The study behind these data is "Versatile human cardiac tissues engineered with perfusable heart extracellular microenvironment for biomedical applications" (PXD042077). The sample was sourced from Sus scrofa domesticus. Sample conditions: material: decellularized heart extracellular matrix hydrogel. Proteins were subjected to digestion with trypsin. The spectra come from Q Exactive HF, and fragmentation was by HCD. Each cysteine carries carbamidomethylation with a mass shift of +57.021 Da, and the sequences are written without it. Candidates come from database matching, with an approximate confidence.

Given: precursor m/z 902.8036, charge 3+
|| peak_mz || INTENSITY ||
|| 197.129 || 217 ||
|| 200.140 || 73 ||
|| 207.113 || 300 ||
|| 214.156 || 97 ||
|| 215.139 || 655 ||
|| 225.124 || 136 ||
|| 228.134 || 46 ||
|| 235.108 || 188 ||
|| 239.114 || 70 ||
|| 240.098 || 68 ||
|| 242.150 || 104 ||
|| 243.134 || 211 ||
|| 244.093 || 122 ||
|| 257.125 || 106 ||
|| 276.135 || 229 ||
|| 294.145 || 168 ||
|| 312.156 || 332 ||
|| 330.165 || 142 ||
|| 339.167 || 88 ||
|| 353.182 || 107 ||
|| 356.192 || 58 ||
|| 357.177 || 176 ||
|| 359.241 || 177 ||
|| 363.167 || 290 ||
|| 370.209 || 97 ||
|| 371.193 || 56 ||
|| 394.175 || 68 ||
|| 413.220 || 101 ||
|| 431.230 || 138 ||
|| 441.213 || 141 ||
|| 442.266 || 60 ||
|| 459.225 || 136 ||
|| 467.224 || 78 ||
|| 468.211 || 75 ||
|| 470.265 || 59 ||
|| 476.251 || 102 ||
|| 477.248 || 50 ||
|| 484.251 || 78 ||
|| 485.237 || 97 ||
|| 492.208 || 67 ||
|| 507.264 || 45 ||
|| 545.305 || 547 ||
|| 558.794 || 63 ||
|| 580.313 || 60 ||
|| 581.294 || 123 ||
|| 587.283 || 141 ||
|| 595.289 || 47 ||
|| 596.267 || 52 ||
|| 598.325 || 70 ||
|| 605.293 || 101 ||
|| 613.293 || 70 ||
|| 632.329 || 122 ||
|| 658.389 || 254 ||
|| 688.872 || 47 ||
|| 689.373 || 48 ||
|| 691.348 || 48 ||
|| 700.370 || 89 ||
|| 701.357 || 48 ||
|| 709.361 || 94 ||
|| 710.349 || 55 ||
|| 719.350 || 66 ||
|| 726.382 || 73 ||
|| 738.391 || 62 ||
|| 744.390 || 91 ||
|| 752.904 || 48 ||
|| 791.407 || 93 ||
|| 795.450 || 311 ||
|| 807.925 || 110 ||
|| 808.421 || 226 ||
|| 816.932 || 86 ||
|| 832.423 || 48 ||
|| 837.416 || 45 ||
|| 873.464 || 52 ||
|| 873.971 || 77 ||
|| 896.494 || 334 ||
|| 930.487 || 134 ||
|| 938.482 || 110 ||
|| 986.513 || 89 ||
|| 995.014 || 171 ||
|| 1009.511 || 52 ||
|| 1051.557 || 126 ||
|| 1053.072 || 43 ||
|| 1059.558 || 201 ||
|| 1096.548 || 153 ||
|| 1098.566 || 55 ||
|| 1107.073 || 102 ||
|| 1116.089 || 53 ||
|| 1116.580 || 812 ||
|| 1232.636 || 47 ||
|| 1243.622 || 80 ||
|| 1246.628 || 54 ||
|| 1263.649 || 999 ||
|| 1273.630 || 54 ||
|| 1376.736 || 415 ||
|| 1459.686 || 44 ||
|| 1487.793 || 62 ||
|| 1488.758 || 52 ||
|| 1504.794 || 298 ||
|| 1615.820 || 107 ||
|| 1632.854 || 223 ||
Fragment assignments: 359.24: y3 +ALR; 545.31: y5 +GE; 658.39: y6 +I; 795.45: y7 +H; 896.49: y8 +T; 1059.56: y9 +Y; 1116.58: y10 +G; 558.79: y10^2+; 1263.65: y11 +F; 632.33: y11^2+; 1376.74: y12 +I; 688.87: y12^2+; 1504.79: y13 +Q; 752.90: y13^2+; 1632.85: y14 +Q; 816.93: y14^2+; 873.46: y15^2+ +I; 930.49: y16^2+ +N; 995.01: y17^2+ +E; 1051.56: y18^2+ +I; 1232.64: y21^2+ +SFQ; 243.13: b2 +EI; 330.17: b3 +S; 605.29: b5 +FQ; 1098.57: y10-H2O; 1246.63: y11-NH3; 744.39: y13-NH3^2+; 1615.82: y14-NH3; 807.93: y14-H2O^2+; 808.42: y14-NH3^2+; 1107.07: y19-NH3^2+; 225.12: b2-H2O; 312.16: b3-H2O; 459.23: b4-H2O; 587.28: b5-H2O; 700.37: b6-H2O; 701.36: b6-NH3; 215.14: a2; 200.14: int. NI-CO; 207.11: int. SF-CO; 214.16: int. QI-CO; 228.13: int. NI; 235.11: int. SF; 239.11: int. TH; 242.15: int. QI; 244.09: int. EN; 257.13: int. QQ; 276.14: int. FQ; 339.17: int. IEN-H2O; 353.18: int. QIE-H2O; 356.19: int. NIQ; 357.18: int. IEN; 363.17: int. SFQ; 370.21: int. IQQ; 371.19: int. QIE; 470.27: int. IENI; 476.25: int. ISFQ; 484.25: int. NIQQ; 485.24: int. QIEN; 689.37: y12^2+ 13C; 873.97: y15^2+ 13C
Best match: EISFQIENIQQIFGYTHIGEALR
Chance of being right: 0.99
Modified residues: none | Precursor mass error: +2.8 ppm | Explained intensity: 78% | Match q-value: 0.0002 | Measured neutral mass: 2705.389 Da | Residues the ladder does not order: E1-I2, F4-Q5, G19-E20, A21-R23